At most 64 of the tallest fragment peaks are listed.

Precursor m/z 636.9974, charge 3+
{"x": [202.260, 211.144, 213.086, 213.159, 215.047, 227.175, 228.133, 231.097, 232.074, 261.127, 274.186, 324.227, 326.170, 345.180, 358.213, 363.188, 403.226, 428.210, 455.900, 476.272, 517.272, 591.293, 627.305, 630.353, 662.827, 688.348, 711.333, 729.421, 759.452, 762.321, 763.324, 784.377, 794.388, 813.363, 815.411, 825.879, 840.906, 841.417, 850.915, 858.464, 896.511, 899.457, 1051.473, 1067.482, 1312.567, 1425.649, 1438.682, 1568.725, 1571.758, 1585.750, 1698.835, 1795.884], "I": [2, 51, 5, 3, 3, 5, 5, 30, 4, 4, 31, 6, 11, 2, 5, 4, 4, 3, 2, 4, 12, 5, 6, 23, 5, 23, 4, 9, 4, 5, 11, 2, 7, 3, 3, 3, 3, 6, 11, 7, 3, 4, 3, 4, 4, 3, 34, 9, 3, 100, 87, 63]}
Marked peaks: 1585.750 -> y14, 1698.835 -> y15, 1795.884 -> y16, 211.144 -> b2, 1438.682 -> y13, 274.186 -> y2, 630.353 -> y5, 517.272 -> y4, 729.421 -> y6, 1568.725 -> y14-NH3, 627.305 -> y11^2, 324.227 -> b3, 358.213 -> internal PLF, 228.133 -> internal LN, 662.827 -> y12^2, 711.333 -> y13-NH3^2, 403.226 -> y3, 213.159 -> internal VL, 784.377 -> y14-H2O^2
Leading candidate: LPLFNASSAQEVLNEVR + a sodium ion in place of a proton (+21.982 Da) (site open)
Certainty: probable
Protein match: Ribulose bisphosphate carboxylase small subunit (cbbS, Q44178)
Residues: 58-74

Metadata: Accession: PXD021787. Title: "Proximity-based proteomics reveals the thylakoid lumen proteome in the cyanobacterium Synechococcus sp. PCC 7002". The study's record names Synechococcus sp. and Picosynechococcus sp. PCC 7002. In vivo biotin-phenol/H2O2 labelling, bead-beating lysis in RIPA buffer, streptavidin bead enrichment, on-bead trypsin digestion, STAGE-tip desalting; nanoLC on BEH C18 with a 160 min gradient, Q Exactive HF-X top-12 DDA; MaxQuant LFQ. Enzyme: trypsin. Instrument | Q Exactive HF-X. These are deconvoluted peaks, so an ion of higher charge, the precursor included, can appear at its 1+ m/z.